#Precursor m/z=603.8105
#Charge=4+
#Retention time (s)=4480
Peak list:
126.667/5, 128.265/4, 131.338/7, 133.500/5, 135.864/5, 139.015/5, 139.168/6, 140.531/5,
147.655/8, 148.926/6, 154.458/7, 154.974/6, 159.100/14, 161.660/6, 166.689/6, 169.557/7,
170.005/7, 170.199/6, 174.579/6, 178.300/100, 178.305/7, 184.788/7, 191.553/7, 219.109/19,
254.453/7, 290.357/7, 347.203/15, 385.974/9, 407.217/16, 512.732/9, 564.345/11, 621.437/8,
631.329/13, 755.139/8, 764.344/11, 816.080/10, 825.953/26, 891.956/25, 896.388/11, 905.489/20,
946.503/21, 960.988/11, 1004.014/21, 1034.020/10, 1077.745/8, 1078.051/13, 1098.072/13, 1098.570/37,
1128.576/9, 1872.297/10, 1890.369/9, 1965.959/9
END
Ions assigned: 159.100 = z1, 407.217 = z3, 764.344 = z7, 512.732 = z9 2+, 891.956 = z15 2+, 1034.020 = z17 2+, 1098.072 = z18 2+, 219.109 = c2, 347.203 = c3, 631.329 = c5, 564.345 = c9 2+, 946.503 = c16 2+, 1004.014 = c17 2+
Assignment: NSKFHRVIKDFM[+15.9949]IQGGDFTR
Conf.: 0.90
Other candidates: none found
Modifications: oxidation on M12
Precursor error: -1.6 ppm
Bonds covered: 9 of 19
Observed mass: 2411.213 Da

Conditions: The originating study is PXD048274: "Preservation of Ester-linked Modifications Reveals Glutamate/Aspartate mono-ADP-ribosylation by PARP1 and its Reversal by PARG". Sample organism: Homo sapiens. Sample conditions: strain: U2OS; material: cells; genotype: HPF1 knockout; treatment: hydrogen peroxide; dose: 2 mM; time: 10 min; extract: nuclear soluble fraction, mono-ADP-ribose peptide enrichment. The protease here was trypsin. Mass spectrometer: Orbitrap Fusion Lumos. Fragmentation method: ETD.